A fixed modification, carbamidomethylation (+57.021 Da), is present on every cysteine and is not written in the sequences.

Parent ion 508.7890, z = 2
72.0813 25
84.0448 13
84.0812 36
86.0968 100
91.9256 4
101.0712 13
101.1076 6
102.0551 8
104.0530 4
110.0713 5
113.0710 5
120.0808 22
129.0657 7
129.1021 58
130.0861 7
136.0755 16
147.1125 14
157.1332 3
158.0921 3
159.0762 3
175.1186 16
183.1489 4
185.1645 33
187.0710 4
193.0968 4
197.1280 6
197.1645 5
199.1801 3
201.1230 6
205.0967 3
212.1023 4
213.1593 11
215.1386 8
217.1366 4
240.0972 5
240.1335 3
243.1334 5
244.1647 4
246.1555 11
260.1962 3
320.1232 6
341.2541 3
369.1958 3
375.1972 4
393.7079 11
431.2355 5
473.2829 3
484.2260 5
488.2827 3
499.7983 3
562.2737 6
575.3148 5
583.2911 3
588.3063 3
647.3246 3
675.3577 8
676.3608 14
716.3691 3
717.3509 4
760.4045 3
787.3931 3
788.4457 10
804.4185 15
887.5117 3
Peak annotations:
175.1186	y1 +R
246.1555	y2 +A
375.1972	y3 +E
488.2827	y4 +L
575.3148	y5 +S
676.3608	y6 +T
804.4185	y7 +Q
213.1593	b2 +LV
158.0921	y1-NH3
787.3931	y7-NH3
393.7079	y7-H2O++
185.1645	a2
201.1230	internal SL
215.1386	internal LE-CO
243.1334	internal LE
72.0813	Imm-V
84.0448	Imm-E-H2O
86.0968	Imm-L/I
101.0712	Imm-Q
102.0551	Imm-E
First choice: LVQTSLEAR - 99%
Modifications: none | Calculated mass: 1015.5662 Da | Error: -2.7 ppm | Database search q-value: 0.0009 | Neutral mass: 1015.563 Da
Likely also present: KVIIMGAAGR, 2+, precursor 508.31. Ions: b3 341.2541, y5 431.2355, y6 562.2737, y7 675.3577, y8 788.4457, y9 887.5117

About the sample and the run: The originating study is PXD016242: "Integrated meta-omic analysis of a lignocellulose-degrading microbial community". Sample conditions: organism: SEM1b microbial consortium (Ruminiclostridium thermocellum, Coprothermobacter proteolyticus, Methanothermobacter thermautotrophicus and others); material: cells from culture; medium: spruce cellulose medium; time: 18 h. The sample was digested using trypsin. Fragmentation by HCD; spectra measured on Q Exactive.